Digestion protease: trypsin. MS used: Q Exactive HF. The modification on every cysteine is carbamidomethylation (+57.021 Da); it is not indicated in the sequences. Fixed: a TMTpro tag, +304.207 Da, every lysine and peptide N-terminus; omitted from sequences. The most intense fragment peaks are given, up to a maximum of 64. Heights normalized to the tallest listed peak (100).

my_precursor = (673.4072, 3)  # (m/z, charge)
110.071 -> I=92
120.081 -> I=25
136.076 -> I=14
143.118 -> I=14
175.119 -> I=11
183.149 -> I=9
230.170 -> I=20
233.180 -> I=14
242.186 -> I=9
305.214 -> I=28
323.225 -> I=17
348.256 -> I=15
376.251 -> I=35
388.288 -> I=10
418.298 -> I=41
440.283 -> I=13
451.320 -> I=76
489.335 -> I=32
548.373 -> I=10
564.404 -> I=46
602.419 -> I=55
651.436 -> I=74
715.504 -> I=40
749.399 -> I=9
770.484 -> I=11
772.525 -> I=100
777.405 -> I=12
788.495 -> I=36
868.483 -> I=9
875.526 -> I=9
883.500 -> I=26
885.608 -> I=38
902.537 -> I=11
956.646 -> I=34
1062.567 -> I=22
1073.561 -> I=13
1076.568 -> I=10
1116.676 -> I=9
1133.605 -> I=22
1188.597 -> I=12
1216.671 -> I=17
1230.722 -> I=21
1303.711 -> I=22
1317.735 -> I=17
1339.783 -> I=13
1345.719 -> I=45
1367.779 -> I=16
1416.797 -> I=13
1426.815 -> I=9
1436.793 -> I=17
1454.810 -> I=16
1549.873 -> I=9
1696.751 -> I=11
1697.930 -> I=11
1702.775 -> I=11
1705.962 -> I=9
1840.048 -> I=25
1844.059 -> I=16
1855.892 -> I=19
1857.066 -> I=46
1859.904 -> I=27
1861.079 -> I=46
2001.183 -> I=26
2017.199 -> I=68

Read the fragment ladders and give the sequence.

For the precursor at m/z 673.4072 in charge state 3+, the neutral mass is 2017.200 Da.

The y ions, taken from the C-terminus, build up from water plus a proton (19.018):
y1 451.320: +432.302 = K(+304.21)
y2 564.404: +113.084 = L/I
y3 651.436: +87.032 = S
y4 788.495: +137.059 = H
y5 902.537: +114.042 = N
y6 1062.567: +160.030 = C(+57.02)
y7 1133.605: +71.038 = A
y9 1303.711: +170.106 = a mass that would fit A + V, or G + L/I
y10 1416.797: +113.086 = L/I
Going from the last y ion to the whole peptide (MH+): 601.41 = a gap (residues unknown)

The b-ion series, read from the N-terminus, with a start of 1.007 (one proton):
b1 376.251: +375.244 = A with the terminal +304.21
b2 489.335: +113.084 = L/I
b3 602.419: +113.084 = L/I
b4 715.504: +113.085 = L/I
b5 772.525: +57.021 = G
b6 885.608: +113.083 = L/I
b7 956.646: +71.038 = A
b8 1116.676: +160.030 = C(+57.02)
b9 1230.722: +114.046 = N
b10 1367.779: +137.057 = H
b11 1454.810: +87.031 = S
The whole peptide (MH+ - H2O) lies 545.39 above the last b ion, matching a mass that would fit K(+304.21) + L/I

The spectrum matches ALLLGLACNHSLK, whose calculated mass is 2017.200 Da. The masses do not tell L from I, so that choice is not read from the ladders.

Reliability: 0.99
Ion assignments:
* 451.32 = y_1+
* 564.40 = y_2+
* 651.44 = y_3+
* 788.50 = y_4+
* 902.54 = y_5+
* 1062.57 = y_6+
* 1133.61 = y_7+
* 1303.71 = y_9+
* 1416.80 = y_10+
* 376.25 = b_1+
* 489.34 = b_2+
* 602.42 = b_3+
* 715.50 = b_4+
* 772.53 = b_5+
* 885.61 = b_6+
* 956.65 = b_7+
* 1116.68 = b_8+
* 1230.72 = b_9+
* 1367.78 = b_10+
* 1454.81 = b_11+
* 770.48 = y_4-H2O+
* 1436.79 = b_11-H2O+
* 1549.87 = b_12-H2O+
* 348.26 = a_1+
* 1339.78 = a_10+
* 1426.82 = a_11+
* 110.07 = Imm-H
* 305.21 = intact tag